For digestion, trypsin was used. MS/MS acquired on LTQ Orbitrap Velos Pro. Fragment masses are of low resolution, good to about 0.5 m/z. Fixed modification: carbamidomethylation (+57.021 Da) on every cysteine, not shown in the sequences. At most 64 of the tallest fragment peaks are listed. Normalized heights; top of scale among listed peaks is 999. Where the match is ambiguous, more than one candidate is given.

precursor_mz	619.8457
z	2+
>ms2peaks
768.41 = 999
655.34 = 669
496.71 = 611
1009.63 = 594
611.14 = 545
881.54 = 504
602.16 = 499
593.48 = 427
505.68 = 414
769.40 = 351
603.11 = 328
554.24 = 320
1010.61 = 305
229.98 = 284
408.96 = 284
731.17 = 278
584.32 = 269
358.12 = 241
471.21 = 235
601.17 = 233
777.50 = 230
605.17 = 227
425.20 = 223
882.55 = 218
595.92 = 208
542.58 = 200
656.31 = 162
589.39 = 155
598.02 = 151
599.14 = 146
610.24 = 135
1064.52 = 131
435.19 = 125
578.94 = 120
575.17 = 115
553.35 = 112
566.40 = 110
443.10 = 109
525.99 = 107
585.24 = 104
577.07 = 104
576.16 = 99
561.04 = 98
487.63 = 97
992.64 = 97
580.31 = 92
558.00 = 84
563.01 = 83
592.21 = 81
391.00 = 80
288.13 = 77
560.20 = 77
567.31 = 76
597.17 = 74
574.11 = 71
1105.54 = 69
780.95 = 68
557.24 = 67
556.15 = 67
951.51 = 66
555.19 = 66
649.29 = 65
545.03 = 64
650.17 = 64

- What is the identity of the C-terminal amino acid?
  It is arginine (R).

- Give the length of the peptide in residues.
  Number of residues: 10.

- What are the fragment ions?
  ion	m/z
y2 +IR	288.13
y3 +H	425.20
y4 +E	554.24
y5 +T	655.34
y6 +L	768.41
y7 +I	881.54
y8 +Q	1009.63
y8^2	505.68
b2 +TQ	229.98
b3 +Q	358.12
b4 +I	471.21
b5 +L	584.32
b8 +TEH	951.51
b9 +I	1064.52
y9-H2O^2	560.20
parent-H2O^2	611.14
y4 iso1	555.19
b5 iso1	585.24
y5 iso1	656.31
y6 iso1	769.40
y7 iso1	882.55
y8 iso1	1010.61

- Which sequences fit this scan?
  {"TQQILTEHIR": "99%"}

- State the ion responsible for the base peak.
  m/z 768.41 = y6; the last 6 residues (LTEHIR), charge 1+.

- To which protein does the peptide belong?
  Nuclear receptor subfamily 0 group B member 1 (Nr0b1, Q61066), residues 409 to 418.